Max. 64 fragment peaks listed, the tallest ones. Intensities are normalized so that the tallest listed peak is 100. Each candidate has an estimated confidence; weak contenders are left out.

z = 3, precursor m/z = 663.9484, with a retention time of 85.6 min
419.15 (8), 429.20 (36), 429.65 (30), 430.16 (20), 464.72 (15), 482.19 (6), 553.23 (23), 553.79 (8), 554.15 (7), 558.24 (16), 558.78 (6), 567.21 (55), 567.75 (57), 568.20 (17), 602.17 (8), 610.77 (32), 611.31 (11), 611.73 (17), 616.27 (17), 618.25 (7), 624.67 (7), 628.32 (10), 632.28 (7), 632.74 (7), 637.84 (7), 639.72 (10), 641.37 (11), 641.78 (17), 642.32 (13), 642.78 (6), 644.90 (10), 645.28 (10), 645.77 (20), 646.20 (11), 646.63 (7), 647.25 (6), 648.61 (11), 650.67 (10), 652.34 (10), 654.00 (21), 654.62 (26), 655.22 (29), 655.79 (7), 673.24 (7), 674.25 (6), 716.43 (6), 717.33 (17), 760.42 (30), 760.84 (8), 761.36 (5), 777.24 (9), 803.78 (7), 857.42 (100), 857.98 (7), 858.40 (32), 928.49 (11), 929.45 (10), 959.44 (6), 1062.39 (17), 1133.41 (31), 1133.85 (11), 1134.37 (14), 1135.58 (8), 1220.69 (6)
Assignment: YRDN[Deamidated]YEGYAPSDGYYR
Chance of being right: 75%
Observed mass: 1988.823 Da
Annotation: 429.20: y7^2+, 464.72: y8^2+, 558.24: y4, 567.21: b9^2+, 639.72: y11^2+, 655.22: y5-18, 673.24: y5, 760.42: y6, 857.42: y7, 928.49: y8, 1062.39: b8, 1133.41: b9

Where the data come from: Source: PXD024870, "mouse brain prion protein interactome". Sample: Mus musculus. Conditions of this sample: material: brain; genotype: wild type; treatment: formaldehyde perfusion crosslinking; extract: PrP co-immunoprecipitate (D18 antibody). Proteolytic enzyme: trypsin. The peptide ions were fragmented by CID; the mass spectrometer was Orbitrap Fusion ETD. MS2 resolution: low (0.5 m/z tolerance).